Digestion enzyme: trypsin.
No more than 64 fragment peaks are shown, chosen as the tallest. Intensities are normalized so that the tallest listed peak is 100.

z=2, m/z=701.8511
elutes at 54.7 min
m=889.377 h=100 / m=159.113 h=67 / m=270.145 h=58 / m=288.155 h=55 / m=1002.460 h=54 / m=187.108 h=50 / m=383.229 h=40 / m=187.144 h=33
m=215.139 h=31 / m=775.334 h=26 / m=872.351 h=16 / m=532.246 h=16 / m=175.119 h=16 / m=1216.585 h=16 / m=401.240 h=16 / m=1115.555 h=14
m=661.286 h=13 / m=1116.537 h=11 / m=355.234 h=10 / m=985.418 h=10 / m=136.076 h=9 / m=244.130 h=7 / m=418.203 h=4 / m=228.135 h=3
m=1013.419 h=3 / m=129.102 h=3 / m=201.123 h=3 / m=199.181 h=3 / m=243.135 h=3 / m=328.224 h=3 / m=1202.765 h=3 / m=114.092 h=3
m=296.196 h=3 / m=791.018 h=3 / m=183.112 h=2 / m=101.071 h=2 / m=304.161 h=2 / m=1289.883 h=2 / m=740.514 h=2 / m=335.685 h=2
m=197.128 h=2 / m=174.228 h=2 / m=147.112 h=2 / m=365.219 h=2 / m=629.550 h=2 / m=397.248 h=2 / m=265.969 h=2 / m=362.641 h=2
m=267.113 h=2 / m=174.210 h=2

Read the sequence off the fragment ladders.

From precursor m/z 701.8511 and charge 2+, the neutral mass comes to 1401.688 Da.

The y series is read from the C-terminus and starts from water plus a proton (19.018):
y1 175.119: +156.101 = R
y2 304.161: +129.042 = E
y3 418.203: +114.042 = N
y4 532.246: +114.043 = N
y5 661.286: +129.040 = E
y6 775.334: +114.048 = N
y7 889.377: +114.043 = N
y8 1002.460: +113.083 = L/I
y9 1115.555: +113.095 = L/I
y10 1216.585: +101.030 = T
Last y ion to whole peptide (MH+): 186.11 = a mass that would fit S + V

From the N-terminus, the b series, with one proton (1.007) as its origin:
b2 187.108: +186.101 = a mass that would fit S + V
b3 288.155: +101.047 = T
b4 401.240: +113.085 = L/I

Together the steps give (186.101 Da)TLLNNENNER, with each open stretch written as its mass. Leu and Ile weigh the same, so both are written L.

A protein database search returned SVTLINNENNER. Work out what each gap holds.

SV accounts for the 186.101 gap (calc. 186.100).
The whole peptide comes to 1401.685 Da, against 1401.688 measured.

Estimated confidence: 0.99
Assigned peaks: a2 at 159.11 | y1 at 175.12 | VT-18 internal at 183.11 | b2 at 187.11 | TL-28 internal at 187.14 | TL-18 internal at 197.13 | VT internal at 201.12 | TL internal at 215.14 | IN internal at 228.14 | b3-18 at 270.15 | b3 at 288.16 | y2 at 304.16 | TLI internal at 328.22 | b4-18 at 383.23 | b4 at 401.24 | y3 at 418.20 | y4 at 532.25 | y5 at 661.29 | y6 at 775.33 | y7-17 at 872.35 | y7 at 889.38 | y8 at 1002.46 | y9 at 1115.56 | y10 at 1216.59